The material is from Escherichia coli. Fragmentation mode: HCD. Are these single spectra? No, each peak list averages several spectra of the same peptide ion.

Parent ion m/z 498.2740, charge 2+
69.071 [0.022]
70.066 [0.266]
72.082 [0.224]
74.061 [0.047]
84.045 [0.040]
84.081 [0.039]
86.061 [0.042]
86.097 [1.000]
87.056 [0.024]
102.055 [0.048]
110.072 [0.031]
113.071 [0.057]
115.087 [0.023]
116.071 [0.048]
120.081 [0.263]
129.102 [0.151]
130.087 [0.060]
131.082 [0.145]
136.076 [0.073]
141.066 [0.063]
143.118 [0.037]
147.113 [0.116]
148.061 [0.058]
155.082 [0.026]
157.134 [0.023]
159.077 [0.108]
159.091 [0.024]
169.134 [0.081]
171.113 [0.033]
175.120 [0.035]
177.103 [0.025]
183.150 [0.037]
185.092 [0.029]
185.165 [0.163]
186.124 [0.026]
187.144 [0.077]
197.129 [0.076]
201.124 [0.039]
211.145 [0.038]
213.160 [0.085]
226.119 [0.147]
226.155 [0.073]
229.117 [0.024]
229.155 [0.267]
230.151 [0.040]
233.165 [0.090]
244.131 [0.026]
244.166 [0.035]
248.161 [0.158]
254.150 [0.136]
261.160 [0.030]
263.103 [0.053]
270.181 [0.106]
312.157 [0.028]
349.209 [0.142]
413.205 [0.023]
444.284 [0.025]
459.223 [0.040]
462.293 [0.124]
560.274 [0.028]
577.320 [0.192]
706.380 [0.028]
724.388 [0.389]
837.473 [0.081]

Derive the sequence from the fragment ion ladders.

The precursor's neutral mass is 994.533 Da, given m/z 498.2740 and charge 2+.

From a start of water plus a proton (19.018), the y ions read from the C-terminal end:
y1 147.113: +128.095 = K
y2 248.161: +101.048 = T
y3 349.209: +101.048 = T
y4 462.293: +113.084 = L/I
y5 577.320: +115.027 = D
y6 724.388: +147.068 = F
y7 837.473: +113.085 = L/I
Last y ion to whole peptide (MH+): 158.07 = a gap, perhaps A + S, or G + T

From these steps alone: [gap 158.07]LFDLTTK. Each L may be isoleucine.

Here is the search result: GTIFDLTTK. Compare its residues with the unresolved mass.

Gap 158.07 -> GT (158.069)
Total: 994.534 Da calculated, 994.533 Da from the precursor.

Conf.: secure, 99%
Ion assignments:
imm T: 74.06
imm K-17: 84.08
imm L/I: 86.10
imm F: 120.08
y1-18: 129.10
y1-17: 130.09
a2: 131.08
b2-18: 141.07
y1: 147.11
b2: 159.08
int(DL-28): 201.12
int(DL): 229.12
y2-18: 230.15
int(IF-28): 233.17
a3: 244.17
y2: 248.16
b3-18: 254.15
int(IF): 261.16
int(FD): 263.10
y3: 349.21
y4-18: 444.28
y4: 462.29
y5: 577.32
y6-18: 706.38
y6: 724.39
y7: 837.47